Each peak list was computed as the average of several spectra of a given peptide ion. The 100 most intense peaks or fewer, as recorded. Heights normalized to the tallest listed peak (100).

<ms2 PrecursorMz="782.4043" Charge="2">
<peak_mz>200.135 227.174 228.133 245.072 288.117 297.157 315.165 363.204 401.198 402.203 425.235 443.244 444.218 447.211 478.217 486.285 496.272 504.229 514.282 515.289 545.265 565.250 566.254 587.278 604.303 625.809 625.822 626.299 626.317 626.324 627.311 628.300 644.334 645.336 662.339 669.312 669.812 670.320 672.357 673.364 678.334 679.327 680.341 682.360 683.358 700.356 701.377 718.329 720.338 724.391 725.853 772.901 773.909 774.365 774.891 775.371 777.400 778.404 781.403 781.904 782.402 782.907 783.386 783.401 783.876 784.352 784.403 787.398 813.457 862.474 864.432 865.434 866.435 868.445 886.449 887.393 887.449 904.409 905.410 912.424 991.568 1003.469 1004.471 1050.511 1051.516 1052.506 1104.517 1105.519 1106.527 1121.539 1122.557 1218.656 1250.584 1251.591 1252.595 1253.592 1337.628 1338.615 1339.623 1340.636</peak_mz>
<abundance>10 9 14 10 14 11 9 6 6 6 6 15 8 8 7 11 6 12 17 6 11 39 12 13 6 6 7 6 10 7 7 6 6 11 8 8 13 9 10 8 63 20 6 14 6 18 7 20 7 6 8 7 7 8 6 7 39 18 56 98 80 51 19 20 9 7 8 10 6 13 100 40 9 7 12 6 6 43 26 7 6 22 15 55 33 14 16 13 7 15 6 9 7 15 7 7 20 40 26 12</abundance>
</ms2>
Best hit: LISEAWSVLSDTSR (99%)
Elemental formula: C68H110N18O24
Calculated monoisotopic mass: 1562.7940 Da
Share of listed intensity explained: 53%
Backbone bonds with an ion: 10 of 13
Stretches of unproven order: D11-R14
Assignments:
- 478.22: y4
- 565.25: y5
- 678.33: y6
- 777.40: y7
- 864.43: y8
- 1050.51: y9
- 1121.54: y10
- 1250.58: y11
- 1337.63: y12
- 669.31: y12^2+
- 725.85: y13^2+
- 227.17: b2
- 443.24: b4
- 514.28: b5
- 700.36: b6
- 787.40: b7
- 886.45: b8
- 1104.52: y10-NH3
- 425.24: b4-H2O
- 496.27: b5-H2O
- 868.45: b8-H2O
- 486.29: a5
- 672.36: a6
- 782.40: prec^2+
- 288.12: internal-SEA
- 401.20: internal-ISEA
- 444.22: internal-AWSV
- 515.29: b5 isotope
- 566.25: y5 isotope
- 673.36: a6 isotope
- 679.33: y6 isotope
- 680.34: y6 2nd isotope
- 778.40: y7 isotope
- 782.91: prec^2+ isotope
- 783.40: prec^2+ 2nd isotope
- 865.43: y8 isotope
- 866.44: y8 2nd isotope
- 887.45: b8 isotope
- 1051.52: y9 isotope
- 1052.51: y9 2nd isotope
- 1105.52: y10-NH3 isotope
- 1106.53: y10-NH3 2nd isotope
- 1122.56: y10 isotope

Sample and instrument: Material from Zea mays was analysed. The method of fragmentation was CID.